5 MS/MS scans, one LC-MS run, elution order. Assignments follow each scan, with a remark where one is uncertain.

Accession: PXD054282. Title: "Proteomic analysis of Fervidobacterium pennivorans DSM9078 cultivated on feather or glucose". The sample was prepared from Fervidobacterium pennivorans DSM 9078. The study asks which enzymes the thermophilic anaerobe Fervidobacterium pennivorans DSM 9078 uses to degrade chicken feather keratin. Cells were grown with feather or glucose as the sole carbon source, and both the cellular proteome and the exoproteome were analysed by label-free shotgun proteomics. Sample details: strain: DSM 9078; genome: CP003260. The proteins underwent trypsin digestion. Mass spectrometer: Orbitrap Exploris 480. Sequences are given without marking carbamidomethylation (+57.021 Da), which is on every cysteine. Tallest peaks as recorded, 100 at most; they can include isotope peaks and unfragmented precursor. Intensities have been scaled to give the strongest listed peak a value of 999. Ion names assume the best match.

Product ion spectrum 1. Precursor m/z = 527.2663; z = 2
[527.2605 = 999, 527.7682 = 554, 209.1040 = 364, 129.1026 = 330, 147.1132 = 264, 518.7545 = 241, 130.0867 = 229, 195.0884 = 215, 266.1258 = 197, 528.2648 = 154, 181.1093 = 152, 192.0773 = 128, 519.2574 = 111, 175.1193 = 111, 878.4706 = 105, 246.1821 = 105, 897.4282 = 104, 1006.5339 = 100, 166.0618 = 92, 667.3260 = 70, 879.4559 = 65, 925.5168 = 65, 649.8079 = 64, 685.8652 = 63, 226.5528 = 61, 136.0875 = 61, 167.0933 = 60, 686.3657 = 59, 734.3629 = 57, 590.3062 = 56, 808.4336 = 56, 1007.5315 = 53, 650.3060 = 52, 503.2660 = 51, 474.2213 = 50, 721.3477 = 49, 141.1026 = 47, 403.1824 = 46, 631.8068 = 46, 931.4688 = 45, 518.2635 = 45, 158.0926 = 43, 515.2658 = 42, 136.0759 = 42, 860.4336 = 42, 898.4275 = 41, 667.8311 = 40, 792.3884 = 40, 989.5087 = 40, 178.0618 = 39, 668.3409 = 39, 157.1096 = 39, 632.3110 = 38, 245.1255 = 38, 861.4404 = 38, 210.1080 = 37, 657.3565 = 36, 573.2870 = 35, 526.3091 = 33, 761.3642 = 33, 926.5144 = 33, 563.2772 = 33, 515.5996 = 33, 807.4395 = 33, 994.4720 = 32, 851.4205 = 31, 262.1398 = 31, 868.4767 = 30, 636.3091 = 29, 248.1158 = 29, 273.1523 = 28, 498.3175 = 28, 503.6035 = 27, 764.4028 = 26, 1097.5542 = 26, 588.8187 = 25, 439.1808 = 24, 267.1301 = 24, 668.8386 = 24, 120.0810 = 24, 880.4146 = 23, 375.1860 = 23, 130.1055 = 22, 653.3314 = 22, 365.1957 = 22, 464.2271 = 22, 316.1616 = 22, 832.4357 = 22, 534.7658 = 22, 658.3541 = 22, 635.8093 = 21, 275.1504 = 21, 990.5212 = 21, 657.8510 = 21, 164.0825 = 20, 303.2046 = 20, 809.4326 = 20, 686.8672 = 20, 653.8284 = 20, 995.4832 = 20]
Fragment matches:
175.12,y(1) +R
464.23,y(4) +MAS
734.36,y(7) +GNV
897.43,y(8) +Y
590.31,b(5)
721.35,b(6) +M
792.39,b(7) +A
157.11,y(1)-18
158.09,y(1)-17
245.13,y(2)-17
316.16,y(3)-17
573.29,b(5)-17
518.26,prec-18^2
518.75,prec-17^2
136.08,immonium Y
519.26,prec-17^2 iso1
898.43,y(8) iso1
Top hit: RYGNVMASR - near certain, 98%

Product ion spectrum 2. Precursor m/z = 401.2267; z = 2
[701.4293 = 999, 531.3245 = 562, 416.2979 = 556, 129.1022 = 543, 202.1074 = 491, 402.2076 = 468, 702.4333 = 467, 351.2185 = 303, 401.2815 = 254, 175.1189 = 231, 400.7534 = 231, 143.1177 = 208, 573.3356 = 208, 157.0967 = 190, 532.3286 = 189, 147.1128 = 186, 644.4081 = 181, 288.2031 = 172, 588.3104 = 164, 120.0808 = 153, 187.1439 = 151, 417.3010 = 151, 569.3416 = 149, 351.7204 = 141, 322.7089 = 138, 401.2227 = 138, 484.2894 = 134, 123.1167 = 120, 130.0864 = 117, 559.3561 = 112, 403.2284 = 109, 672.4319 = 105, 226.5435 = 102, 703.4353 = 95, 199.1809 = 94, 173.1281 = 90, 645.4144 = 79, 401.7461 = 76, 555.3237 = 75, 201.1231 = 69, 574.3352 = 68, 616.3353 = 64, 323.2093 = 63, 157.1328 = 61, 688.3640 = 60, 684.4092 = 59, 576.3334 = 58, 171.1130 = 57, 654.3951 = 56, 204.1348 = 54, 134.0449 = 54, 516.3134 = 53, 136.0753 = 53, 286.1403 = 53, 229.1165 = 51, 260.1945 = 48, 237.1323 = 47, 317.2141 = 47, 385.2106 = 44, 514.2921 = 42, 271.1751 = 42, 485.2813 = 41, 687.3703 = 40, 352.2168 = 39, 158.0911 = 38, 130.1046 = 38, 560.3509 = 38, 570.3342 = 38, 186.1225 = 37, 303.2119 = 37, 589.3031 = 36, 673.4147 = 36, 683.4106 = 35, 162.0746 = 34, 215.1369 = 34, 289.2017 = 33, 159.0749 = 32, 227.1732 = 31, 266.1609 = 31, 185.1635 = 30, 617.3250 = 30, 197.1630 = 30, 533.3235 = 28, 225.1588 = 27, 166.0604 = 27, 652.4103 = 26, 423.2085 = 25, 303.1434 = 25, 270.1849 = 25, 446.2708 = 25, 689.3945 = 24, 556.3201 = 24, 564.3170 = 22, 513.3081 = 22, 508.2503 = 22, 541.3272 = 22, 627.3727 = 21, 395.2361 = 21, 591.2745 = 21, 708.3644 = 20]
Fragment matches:
175.12,y(1) +R
288.20,y(2) +I
516.31,y(4) +VE
573.34,y(5) +G
229.12,b(2) +VE
286.14,b(3) +G
385.21,b(4) +V
158.09,y(1)-17
271.18,y(2)-17
555.32,y(5)-18
201.12,a(2)
574.34,y(5) iso1
Top hit: VEGVEIR - long shot, 25%; anything else - likely, 75%

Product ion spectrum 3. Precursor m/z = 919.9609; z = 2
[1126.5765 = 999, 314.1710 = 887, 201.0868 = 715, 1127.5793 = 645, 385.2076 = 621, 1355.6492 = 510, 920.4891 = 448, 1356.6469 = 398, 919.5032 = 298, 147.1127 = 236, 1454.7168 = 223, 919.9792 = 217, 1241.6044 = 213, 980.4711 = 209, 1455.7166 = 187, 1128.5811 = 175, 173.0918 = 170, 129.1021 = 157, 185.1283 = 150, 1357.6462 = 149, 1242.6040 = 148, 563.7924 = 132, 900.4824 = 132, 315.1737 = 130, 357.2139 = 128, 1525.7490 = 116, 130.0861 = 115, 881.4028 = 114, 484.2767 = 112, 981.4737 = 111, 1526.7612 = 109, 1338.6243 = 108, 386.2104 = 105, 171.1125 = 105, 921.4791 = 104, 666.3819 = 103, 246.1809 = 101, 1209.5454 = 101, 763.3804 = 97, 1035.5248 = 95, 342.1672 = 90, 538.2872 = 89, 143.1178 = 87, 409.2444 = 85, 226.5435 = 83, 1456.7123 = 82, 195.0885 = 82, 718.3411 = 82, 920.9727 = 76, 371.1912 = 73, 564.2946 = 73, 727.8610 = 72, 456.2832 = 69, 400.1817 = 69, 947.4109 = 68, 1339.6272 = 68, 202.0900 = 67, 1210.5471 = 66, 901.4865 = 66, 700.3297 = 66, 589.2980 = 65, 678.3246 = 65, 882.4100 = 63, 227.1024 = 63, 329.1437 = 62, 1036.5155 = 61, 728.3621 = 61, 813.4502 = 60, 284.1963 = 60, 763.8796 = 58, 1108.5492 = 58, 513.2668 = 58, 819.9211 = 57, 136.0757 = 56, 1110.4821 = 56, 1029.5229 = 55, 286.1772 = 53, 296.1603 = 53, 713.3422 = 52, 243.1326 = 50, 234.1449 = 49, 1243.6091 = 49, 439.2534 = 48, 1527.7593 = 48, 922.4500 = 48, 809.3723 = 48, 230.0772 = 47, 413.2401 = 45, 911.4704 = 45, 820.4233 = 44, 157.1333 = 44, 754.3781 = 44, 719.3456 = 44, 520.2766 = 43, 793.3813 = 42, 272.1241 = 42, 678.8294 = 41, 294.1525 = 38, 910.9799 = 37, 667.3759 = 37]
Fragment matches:
147.11,y(1) +K
246.18,y(2) +V
409.24,y(3) +Y
538.29,y(4) +E
666.38,y(5) +K
813.45,y(6) +F
900.48,y(7) +S
1029.52,y(8) +E
1126.58,y(9) +P
563.79,y(9)^2
1241.60,y(10) +D
1355.65,y(11) +N
678.32,y(11)^2
1454.72,y(12) +V
727.86,y(12)^2
1525.75,y(13) +A
763.38,y(13)^2
819.92,y(14)^2 +L
201.09,b(2) +AE
314.17,b(3) +L
385.21,b(4) +A
484.28,b(5) +V
713.34,b(7) +ND
129.10,y(1)-18
130.09,y(1)-17
520.28,y(4)-18
1338.62,y(11)-17
754.38,y(13)-18^2
296.16,b(3)-18
173.09,a(2)
286.18,a(3)
357.21,a(4)
456.28,a(5)
143.12,internal-AV-28
157.13,internal-LA-28
171.11,internal-AV
185.13,internal-LA
227.10,internal-PE
230.08,internal-ND
243.13,internal-EL
284.20,internal-LAV
329.14,internal-VND
400.18,internal-AVND
413.24,internal-ELAV
589.30,internal-PESFK
718.34,internal-PESFKE
136.08,immonium Y
202.09,b(2) iso1
315.17,b(3) iso1
386.21,b(4) iso1
564.29,y(9)^2 iso1
678.83,y(11)^2 iso1
719.35,internal-PESFKE iso1
728.36,y(12)^2 iso1
763.88,y(13)^2 iso1
820.42,y(14)^2 iso1
901.49,y(7) iso1
1127.58,y(9) iso1
1128.58,y(9) iso2
1242.60,y(10) iso1
1243.61,y(10) iso2
1339.63,y(11)-17 iso1
1356.65,y(11) iso1
1357.65,y(11) iso2
1455.72,y(12) iso1
1456.71,y(12) iso2
1526.76,y(13) iso1
1527.76,y(13) iso2
Top hit: AELAVNDPESFKEYVK - near certain, 99%

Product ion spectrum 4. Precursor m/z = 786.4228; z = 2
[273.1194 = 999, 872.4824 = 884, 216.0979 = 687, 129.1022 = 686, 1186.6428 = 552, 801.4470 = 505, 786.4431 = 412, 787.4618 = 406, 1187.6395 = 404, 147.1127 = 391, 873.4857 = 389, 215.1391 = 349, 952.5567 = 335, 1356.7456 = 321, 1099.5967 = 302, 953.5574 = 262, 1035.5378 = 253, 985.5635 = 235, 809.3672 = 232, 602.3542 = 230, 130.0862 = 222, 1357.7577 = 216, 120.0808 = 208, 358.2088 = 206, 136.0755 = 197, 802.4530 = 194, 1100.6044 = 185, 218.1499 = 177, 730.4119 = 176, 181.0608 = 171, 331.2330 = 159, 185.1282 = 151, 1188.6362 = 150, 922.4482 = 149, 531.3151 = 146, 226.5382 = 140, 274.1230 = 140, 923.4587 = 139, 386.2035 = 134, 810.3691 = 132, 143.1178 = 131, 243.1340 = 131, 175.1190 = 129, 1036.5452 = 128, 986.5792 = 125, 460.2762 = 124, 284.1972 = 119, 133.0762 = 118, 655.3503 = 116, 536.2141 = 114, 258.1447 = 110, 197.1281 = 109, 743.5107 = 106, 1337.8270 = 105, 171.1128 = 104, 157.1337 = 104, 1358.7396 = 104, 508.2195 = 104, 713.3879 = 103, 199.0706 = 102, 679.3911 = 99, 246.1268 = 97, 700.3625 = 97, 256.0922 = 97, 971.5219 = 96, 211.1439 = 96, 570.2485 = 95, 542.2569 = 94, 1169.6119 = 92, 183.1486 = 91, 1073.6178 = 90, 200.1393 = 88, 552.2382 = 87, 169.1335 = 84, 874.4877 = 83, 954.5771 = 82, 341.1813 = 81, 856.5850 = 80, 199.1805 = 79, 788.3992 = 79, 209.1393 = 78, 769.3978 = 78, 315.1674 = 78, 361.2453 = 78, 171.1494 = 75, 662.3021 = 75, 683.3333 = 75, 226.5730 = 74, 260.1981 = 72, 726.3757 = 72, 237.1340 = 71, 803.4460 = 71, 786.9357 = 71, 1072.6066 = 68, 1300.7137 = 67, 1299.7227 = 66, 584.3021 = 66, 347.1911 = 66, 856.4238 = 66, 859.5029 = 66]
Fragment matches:
147.11,y(1) +K
218.15,y(2) +A
331.23,y(3) +L
460.28,y(4) +E
531.32,y(5) +A
602.35,y(6) +A
730.41,y(7) +Q
801.45,y(8) +A
872.48,y(9) +A
985.56,y(10) +L
1186.64,y(12) +SN
1299.72,y(13) +L
1356.75,y(14) +G
216.10,b(2) +SQ
273.12,b(3) +G
386.20,b(4) +L
700.36,b(7) +SNL
129.10,y(1)-18
130.09,y(1)-17
200.14,y(2)-18
713.39,y(7)-17
1169.61,y(12)-17
199.07,b(2)-17
256.09,b(3)-17
570.25,b(6)-17
683.33,b(7)-17
358.21,a(4)
143.12,internal-GL-28
157.13,internal-LA-28
171.11,internal-GL
185.13,internal-LA
215.14,internal-EL-28
243.13,internal-EL
258.14,internal-GLS
315.17,internal-LSN
274.12,b(3) iso1
802.45,y(8) iso1
873.49,y(9) iso1
874.49,y(9) iso2
1187.64,y(12) iso1
1188.64,y(12) iso2
1357.76,y(14) iso1
Top hit: SQGLSNLAAQAAELAK - near certain, 99%

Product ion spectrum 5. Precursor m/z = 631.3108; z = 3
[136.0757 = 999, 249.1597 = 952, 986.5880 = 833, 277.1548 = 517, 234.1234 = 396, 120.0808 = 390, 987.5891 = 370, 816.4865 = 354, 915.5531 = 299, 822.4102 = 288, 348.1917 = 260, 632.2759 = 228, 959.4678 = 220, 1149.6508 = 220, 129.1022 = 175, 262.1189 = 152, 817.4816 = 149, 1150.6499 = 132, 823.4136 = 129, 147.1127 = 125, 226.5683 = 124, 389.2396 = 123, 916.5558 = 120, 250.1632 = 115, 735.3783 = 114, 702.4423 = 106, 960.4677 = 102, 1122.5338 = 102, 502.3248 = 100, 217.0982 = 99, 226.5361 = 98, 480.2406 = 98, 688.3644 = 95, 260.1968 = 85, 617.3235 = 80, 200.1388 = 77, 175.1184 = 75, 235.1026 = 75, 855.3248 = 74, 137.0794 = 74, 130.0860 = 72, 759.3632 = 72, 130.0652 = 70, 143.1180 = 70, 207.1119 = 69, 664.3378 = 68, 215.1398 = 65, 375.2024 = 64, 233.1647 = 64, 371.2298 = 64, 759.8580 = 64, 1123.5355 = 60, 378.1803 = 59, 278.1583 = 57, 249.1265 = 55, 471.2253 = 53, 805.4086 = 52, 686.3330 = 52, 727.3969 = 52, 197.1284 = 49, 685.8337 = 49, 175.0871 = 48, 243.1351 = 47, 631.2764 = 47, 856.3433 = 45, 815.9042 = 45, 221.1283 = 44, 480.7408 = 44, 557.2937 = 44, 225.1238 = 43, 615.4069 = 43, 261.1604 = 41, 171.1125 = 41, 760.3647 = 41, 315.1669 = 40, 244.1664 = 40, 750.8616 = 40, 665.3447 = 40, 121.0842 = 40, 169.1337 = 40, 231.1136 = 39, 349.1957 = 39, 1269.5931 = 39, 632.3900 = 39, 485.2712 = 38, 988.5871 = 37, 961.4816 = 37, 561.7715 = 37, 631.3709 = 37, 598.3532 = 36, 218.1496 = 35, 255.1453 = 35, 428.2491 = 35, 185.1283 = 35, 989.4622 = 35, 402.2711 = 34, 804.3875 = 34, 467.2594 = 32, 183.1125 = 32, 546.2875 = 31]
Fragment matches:
175.12,y(1) +R
664.34,y(6)
735.38,y(7) +A
822.41,y(8) +S
959.47,y(9) +H
480.24,y(9)^2
1122.53,y(10) +Y
561.77,y(10)^2
1269.59,y(11) +F
685.83,y(12)^2 +T
759.36,y(13)^2 +F
815.90,y(14)^2 +I
262.12,b(2) +NF
375.20,b(3) +I
255.15,y(2)-17
804.39,y(8)-18
471.23,y(9)-18^2
234.12,a(2)
120.08,immonium F
136.08,immonium Y
121.08,immonium F iso1
137.08,immonium Y iso1
480.74,y(9)^2 iso1
665.34,y(6) iso1
686.33,y(12)^2 iso1
759.86,y(13)^2 iso1
760.36,y(13)^2 iso2
823.41,y(8) iso1
960.47,y(9) iso1
1123.54,y(10) iso1
Top hit: NFIFTFYHSAGTYAPR - near certain, 99%